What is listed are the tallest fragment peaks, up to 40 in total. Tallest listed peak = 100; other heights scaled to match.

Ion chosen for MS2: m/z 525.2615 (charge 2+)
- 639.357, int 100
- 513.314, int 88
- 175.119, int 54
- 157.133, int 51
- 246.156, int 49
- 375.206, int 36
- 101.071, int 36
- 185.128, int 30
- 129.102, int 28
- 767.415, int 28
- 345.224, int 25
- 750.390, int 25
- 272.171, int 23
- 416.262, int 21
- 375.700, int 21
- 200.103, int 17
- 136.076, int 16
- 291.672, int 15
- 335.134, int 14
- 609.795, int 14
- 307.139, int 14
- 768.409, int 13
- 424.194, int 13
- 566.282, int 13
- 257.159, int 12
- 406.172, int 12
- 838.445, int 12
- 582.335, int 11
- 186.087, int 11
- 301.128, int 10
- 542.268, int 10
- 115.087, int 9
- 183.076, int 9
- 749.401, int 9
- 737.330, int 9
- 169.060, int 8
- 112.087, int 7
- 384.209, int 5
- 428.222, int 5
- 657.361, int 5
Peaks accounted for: y7-H3PO4 = 639.357; y5 = 513.314; y1 = 175.119; a2 = 157.133; y2 = 246.156; immonium Q = 101.071; b2 = 185.128; y8-H3PO4 = 767.415; y3 = 345.224; y4 = 416.262; int AQ = 200.103; y6-H3PO4^2 = 291.672; y8-H2O^2 = 424.194; y5^2 = 257.159; y9-H3PO4 = 838.445; y6-H3PO4 = 582.335; int QG = 186.087; y7 = 737.330; immonium R-NH3 = 112.087; y8-H3PO4^2 = 384.209
Likeliest peptide: LAQGS(ph)PAVAR
Confidence: 99%
Modified residues: phosphorylation on S5 | Molecular formula: C41H73N14O16P | Error: +1.7 ppm | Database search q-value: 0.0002 | Species: Homo sapiens | Precursor neutral mass: 1048.508 Da | Stretches of unproven order: L1-A2, G4-S5

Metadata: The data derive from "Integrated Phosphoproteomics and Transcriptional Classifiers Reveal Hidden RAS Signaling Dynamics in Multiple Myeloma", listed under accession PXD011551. Sample origin: Homo sapiens. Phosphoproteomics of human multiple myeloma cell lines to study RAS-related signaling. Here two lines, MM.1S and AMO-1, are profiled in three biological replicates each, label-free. Conditions of this sample: health: multiple myeloma; strain: AMO-1; extract: phosphopeptide enrichment (Fe3+-IMAC). The protease here was trypsin. Mass spectrometer: Q Exactive Plus. Fragmentation method: HCD.